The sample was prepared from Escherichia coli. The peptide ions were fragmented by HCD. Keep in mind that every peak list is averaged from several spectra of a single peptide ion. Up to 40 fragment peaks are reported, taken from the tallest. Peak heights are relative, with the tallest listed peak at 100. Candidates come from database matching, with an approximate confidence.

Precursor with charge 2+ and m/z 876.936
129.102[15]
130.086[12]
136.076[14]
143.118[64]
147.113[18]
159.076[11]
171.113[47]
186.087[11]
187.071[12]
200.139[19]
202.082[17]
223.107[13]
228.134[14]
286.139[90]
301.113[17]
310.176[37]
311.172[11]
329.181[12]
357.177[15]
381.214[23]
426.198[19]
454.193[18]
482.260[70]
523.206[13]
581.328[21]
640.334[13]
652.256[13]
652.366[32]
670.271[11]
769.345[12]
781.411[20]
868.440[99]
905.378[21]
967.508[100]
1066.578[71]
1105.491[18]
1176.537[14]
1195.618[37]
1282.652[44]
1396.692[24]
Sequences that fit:
* GLDANSEVVSEAVTAYK	99%
Modifications: none; Molecular formula: C75H121N19O29; Monoisotopic mass: 1751.8578 Da; Share of listed intensity explained: 84%; Cleavages seen: 15 of 16; Protein match: Mannitol-1-phosphate 5-dehydrogenase (mtlD, P09424); Protein positions: 363-379; Organism: Escherichia coli; Residues whose order the peaks leave open: G1-L2
Fragment matches: 129.102 is y1-H2O | 130.086 is y1-NH3 | 136.076 is Imm-Y | 143.118 is a2 | 147.113 is y1 | 159.076 is int DA-CO | 171.113 is b2 | 186.087 is int AN | 187.071 is int DA | 202.082 is int NS | 286.139 is b3 | 301.113 is int DAN | 310.176 is y2 | 329.181 is a4 | 357.177 is b4 | 381.214 is y3 | 454.193 is b5-NH3 | 482.260 is y4 | 581.328 is y5 | 652.366 is y6 | 670.271 is b7-NH3 | 781.411 is y7 | 868.440 is y8 | 967.508 is y9 | 1066.578 is y10 | 1195.618 is y11 | 1282.652 is y12 | 1396.692 is y13